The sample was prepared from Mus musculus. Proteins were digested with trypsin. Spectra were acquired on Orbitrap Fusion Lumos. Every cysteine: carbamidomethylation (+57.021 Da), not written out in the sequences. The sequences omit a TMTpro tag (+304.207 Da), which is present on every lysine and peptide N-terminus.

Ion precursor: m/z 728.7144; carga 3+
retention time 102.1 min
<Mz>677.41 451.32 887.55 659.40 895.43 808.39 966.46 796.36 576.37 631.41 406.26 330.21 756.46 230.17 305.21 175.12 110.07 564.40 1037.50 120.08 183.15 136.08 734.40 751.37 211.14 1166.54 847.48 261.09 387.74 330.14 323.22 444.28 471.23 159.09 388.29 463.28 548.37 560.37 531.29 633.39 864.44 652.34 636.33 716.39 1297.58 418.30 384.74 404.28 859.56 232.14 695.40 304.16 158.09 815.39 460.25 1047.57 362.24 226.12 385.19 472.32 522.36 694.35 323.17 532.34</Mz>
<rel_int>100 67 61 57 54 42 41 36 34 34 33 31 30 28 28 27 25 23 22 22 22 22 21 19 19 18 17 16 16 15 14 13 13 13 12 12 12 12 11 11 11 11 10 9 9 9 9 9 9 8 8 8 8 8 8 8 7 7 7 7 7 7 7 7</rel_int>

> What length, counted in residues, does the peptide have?
19 residues in total.

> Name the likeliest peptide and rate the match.
TGLTPLMEAASGGYAEVGR
Certainty: high, 99%
Other contenders: none close

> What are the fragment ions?
immonium Y = 136.08, y_1-NH3 = 158.09, y_1 = 175.12, internal-PL-CO = 183.15, internal-PL = 211.14, y_2 = 232.14, internal-ME = 261.09, cleaved tag = 305.21, b_1 = 406.26, y_4 = 460.25, b_2 = 463.28, internal-PLME = 471.23, y_5 = 531.29, a_3 = 548.37, b_3 = 576.37, b_4-H2O = 659.40, b_4 = 677.41, y_6 = 694.35, y_7 = 751.37, b_5-H2O = 756.46, y_8 = 808.39, a_6 = 859.56, b_6 = 887.55, y_9 = 895.43, y_10 = 966.46, y_11 = 1037.50, y_12 = 1166.54, y_13 = 1297.58